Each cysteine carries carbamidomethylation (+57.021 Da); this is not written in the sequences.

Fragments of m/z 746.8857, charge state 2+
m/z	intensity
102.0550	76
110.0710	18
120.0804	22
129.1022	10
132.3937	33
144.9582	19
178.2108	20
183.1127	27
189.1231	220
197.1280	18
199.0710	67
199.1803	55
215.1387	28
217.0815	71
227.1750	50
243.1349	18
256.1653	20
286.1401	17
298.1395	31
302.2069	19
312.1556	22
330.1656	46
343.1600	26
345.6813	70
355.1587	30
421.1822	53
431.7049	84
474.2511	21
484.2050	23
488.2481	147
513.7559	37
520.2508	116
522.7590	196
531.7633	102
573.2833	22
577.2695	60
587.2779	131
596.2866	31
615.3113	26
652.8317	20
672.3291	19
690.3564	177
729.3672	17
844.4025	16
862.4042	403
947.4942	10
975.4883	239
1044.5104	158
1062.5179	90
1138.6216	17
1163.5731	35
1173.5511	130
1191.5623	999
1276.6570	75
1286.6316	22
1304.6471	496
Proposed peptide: HGPEVGLGDLSEIIG [99%]
Mods: none; Elemental formula: C65H105N17O23; Monoisotopic mass: 1491.7569 Da; Error: -0.1 ppm; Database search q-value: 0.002; Peptide ends: one end was not made by the enzyme
Fragment annotation: y2 (189.12) | y3 (302.21) | b4 (421.18) | b5 (520.25) | b6 (577.27) | b7 (690.36) | b7 2+ (345.68) | b9 (862.40) | b9 2+ (431.70) | b10 (975.49) | b10 2+ (488.25) | b11 (1062.52) | b11 2+ (531.76) | b12 (1191.56) | b12 2+ (596.29) | b13 (1304.65) | b13 2+ (652.83) | b8-H2O (729.37) | b11-H2O (1044.51) | b11-H2O 2+ (522.76) | b12-H2O (1173.55) | b12-H2O 2+ (587.28) | b13-H2O (1286.63) | a10 (947.49) | a12 (1163.57) | a13 (1276.66) | int SE-H2O (199.07) | int II-CO (199.18) | int EI-CO (215.14) | int SE (217.08) | int II (227.18) | int EI (243.13) | int EVG (286.14) | int LSE-H2O (312.16) | int LSE (330.17) | int GLGD (343.16) | imm. E (102.06) | imm. H (110.07)

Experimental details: Experimental condition: run type: standard; material: synthetic tryptic peptide pool. Run on Orbitrap Fusion ETD, fragmented with HCD. Origin: chemical peptide synthesis.